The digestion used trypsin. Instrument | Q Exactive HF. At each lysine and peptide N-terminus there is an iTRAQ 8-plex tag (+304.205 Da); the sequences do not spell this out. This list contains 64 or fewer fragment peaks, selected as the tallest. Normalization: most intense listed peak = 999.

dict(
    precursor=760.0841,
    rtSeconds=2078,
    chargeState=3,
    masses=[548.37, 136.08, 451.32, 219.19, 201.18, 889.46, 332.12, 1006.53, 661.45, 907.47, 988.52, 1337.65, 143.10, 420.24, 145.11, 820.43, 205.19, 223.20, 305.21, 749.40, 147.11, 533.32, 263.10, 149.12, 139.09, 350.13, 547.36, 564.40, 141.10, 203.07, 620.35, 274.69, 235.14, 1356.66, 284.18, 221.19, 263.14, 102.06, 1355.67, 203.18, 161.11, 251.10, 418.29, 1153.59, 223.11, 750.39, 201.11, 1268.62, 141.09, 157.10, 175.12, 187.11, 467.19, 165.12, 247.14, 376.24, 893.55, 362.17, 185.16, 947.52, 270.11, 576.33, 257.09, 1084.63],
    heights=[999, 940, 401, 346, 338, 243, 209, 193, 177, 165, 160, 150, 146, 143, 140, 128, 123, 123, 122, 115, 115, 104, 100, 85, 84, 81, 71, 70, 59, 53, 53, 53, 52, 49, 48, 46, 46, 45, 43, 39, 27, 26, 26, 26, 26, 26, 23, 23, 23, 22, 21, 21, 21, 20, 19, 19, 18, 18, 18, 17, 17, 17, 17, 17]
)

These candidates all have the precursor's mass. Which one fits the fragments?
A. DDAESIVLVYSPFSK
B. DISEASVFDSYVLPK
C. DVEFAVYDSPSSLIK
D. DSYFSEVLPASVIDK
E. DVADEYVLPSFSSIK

It's B: DISEASVFDSYVLPK. Match counts for b and y ions: 2 for A, 14 for B, 3 for C, 2 for D and 3 for E.

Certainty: high, 99%
Assigned peaks: 102.06 [imm. E] | 136.08 [imm. Y] | 187.11 [int(SV)] | 203.07 [int(DS)] | 223.11 [int(SY-CO)] | 235.14 [int(YV-CO)] | 247.14 [int(VF)] | 251.10 [int(SY)] | 263.10 [int(FD)] | 263.14 [int(YV)] | 274.69 [y2 2+] | 305.21 [whole tag] | 332.12 [int(FDS-H2O)] | 350.13 [int(FDS)] | 362.17 [int(VFD)] | 420.24 [b1] | 451.32 [y1] | 533.32 [b2] | 548.37 [y2] | 620.35 [b3] | 661.45 [y3] | 749.40 [b4] | 820.43 [b5] | 889.46 [b6-H2O] | 907.47 [b6] | 988.52 [b7-H2O] | 1006.53 [b7] | 1153.59 [b8] | 1268.62 [b9] | 1337.65 [b10-H2O] | 1355.67 [b10]